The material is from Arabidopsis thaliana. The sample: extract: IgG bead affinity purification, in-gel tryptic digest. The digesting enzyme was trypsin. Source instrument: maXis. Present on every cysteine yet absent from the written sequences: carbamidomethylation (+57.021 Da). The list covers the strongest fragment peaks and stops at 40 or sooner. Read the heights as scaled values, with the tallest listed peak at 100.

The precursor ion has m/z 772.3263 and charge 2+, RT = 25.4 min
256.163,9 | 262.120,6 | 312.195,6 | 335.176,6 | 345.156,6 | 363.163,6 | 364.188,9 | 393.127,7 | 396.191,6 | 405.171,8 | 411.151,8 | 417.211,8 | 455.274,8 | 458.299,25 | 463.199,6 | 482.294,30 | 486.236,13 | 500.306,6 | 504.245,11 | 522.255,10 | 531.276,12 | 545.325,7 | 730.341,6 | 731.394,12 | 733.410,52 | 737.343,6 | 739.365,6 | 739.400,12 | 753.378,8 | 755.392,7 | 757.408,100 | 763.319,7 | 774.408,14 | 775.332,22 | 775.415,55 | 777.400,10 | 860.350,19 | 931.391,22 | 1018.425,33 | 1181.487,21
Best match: GGFTYSACVDDHSK
Probability correct: 90%
Chemical formula: C65H94N18O24S
Calculated mass: 1542.6409 Da
Bond coverage: 6 of 13
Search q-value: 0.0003
Measured neutral mass: 1542.638 Da
Order not fixed by the main ion series: G1-F3, C8-D10, D11-K14
Fragment annotation:
256.163,9 unassigned | 262.120,6 b3 | 312.195,6 unassigned | 335.176,6 unassigned | 345.156,6 b4-H2O | 363.163,6 b4 | 364.188,9 unassigned | 393.127,7 unassigned | 396.191,6 unassigned | 405.171,8 unassigned | 411.151,8 unassigned | 417.211,8 unassigned | 455.274,8 unassigned | 458.299,25 unassigned | 463.199,6 unassigned | 482.294,30 unassigned | 486.236,13 y4 | 500.306,6 unassigned | 504.245,11 unassigned | 522.255,10 unassigned | 531.276,12 unassigned | 545.325,7 unassigned | 730.341,6 unassigned | 731.394,12 unassigned | 733.410,52 unassigned | 737.343,6 unassigned | 739.365,6 unassigned | 739.400,12 unassigned | 753.378,8 unassigned | 755.392,7 unassigned | 757.408,100 unassigned | 763.319,7 p-H2O++ | 774.408,14 unassigned | 775.332,22 unassigned | 775.415,55 unassigned | 777.400,10 unassigned | 860.350,19 y7 | 931.391,22 y8 | 1018.425,33 y9 | 1181.487,21 y10